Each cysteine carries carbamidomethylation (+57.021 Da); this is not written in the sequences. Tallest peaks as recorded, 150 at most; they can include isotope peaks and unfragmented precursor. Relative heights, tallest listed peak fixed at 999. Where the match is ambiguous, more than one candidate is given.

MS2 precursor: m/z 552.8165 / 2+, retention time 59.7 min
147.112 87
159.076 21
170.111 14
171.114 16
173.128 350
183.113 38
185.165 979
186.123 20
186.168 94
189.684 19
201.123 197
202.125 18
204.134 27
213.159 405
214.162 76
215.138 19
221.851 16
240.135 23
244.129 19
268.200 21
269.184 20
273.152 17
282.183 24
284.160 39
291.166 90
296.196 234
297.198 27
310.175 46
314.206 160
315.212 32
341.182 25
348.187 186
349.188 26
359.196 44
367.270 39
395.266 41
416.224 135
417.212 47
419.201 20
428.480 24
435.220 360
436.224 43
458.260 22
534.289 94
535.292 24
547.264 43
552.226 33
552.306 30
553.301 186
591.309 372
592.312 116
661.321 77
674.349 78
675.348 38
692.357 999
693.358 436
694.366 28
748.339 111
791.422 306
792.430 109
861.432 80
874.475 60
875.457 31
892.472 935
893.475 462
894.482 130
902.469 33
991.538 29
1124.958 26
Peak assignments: 692.36 = y8, 185.17 = a2, 892.47 = y10, 893.48 = y10 M+1, 693.36 = y8 M+1, 213.16 = b2, 591.31 = y7, 435.22 = y5, 173.13 = int. VT-CO, 791.42 = y9, 296.20 = b3-H2O, 201.12 = int. VT, 348.19 = y4, 314.21 = b3, 894.48 = y10 M+2, 592.31 = y7 M+1, 792.43 = y9 M+1, 534.29 = y6, 186.17 = a2 M+1, 291.17 = y3, 147.11 = y1, 674.35 = y8-H2O, 214.16 = b2 M+1, 417.21 = y5-H2O, 436.22 = y5 M+1, 395.27 = b4-H2O, 675.35 = y8-H2O M+1, 183.11 = int. VT-H2O, 315.21 = b3 M+1, 991.54 = y11, 694.37 = y8 M+2, 204.13 = y2, 297.20 = b3-H2O M+1, 349.19 = y4 M+1, 535.29 = y6 M+1, 159.08 = int. TG, 186.12 = y2-H2O, 244.13 = int. GVS, 202.13 = int. VT M+1, 273.15 = y3-H2O
Sequence: LVTVTGVSGSGK
Reliability: confident
PTMs: none; Formula: C47H85N13O17; Calculated mass: 1103.6186 Da; Mass error: -0.2 ppm; Share of listed intensity explained: 86%; Bonds covered: 11 of 11; Measured neutral mass: 1103.618 Da; Stretches of unproven order: none

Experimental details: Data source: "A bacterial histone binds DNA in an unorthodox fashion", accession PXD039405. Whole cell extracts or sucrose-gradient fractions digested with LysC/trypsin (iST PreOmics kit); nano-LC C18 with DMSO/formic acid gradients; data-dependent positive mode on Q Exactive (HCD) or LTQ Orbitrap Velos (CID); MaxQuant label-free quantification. Sample conditions: organism: Bdellovibrio bacteriovorus; material: cells; extract: whole cell extract; method: Q Exactive, HCD, 120 min gradient. The protease here was trypsin. Fragmentation: HCD.